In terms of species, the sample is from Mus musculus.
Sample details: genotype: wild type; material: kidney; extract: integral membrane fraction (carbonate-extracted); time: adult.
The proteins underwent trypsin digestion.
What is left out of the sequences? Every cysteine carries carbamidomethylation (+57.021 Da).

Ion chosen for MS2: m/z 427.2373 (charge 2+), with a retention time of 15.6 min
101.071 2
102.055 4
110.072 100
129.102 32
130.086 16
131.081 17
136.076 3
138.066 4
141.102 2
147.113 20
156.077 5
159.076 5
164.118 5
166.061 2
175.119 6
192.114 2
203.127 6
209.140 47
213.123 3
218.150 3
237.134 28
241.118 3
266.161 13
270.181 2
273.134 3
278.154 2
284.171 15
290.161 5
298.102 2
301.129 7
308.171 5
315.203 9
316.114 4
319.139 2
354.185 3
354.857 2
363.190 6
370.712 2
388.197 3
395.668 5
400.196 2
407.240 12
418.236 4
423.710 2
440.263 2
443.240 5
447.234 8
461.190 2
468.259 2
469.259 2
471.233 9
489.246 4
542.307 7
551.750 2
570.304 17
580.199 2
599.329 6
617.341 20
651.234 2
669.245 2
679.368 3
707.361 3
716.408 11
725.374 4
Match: HVAVYHK
Conf.: 0.99
Molecular formula: C40H60N12O9
Theoretical neutral mass: 852.4606 Da
Mass error: -0.7 ppm
Explained intensity: 73%
Cleavages seen: 6 of 6
Protein match: Carnitine O-palmitoyltransferase 1, muscle isoform (Cpt1b, Q924X2)
Protein's organism: Mus musculus
Ions assigned: 147.113: y1, 284.171: y2, 447.234: y3, 617.341: y5, 716.408: y6, 237.134: b2, 308.171: b3, 407.240: b4, 570.304: b5, 707.361: b6, 354.185: b6²⁺, 129.102: y1-H2O, 130.086: y1-NH3, 266.161: y2-H2O, 290.161: b3-H2O, 209.140: a2, 542.307: a5, 679.368: a6, 418.236: parent-H2O²⁺, 270.181: internal VAV, 273.134: internal YH-CO, 301.129: internal YH, 400.196: internal VYH, 471.233: internal AVYH, 110.072: immonium H, 136.076: immonium Y